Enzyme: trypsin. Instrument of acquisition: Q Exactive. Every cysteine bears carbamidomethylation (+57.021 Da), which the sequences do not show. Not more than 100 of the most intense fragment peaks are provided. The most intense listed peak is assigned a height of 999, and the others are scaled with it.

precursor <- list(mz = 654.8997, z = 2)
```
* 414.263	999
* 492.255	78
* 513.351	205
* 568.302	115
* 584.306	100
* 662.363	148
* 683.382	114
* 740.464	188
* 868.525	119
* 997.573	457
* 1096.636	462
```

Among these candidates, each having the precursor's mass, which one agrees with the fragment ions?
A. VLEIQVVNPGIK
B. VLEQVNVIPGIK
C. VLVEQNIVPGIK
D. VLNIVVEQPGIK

Pick C, VLVEQNIVPGIK. Matched b and y ions: 2 for A, 4 for B, 6 for C and 2 for D.

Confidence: very high
Peak identities: 414.263 y4; 1096.636 y10; 997.573 y9; 740.464 y7; 868.525 y8; 683.382 b6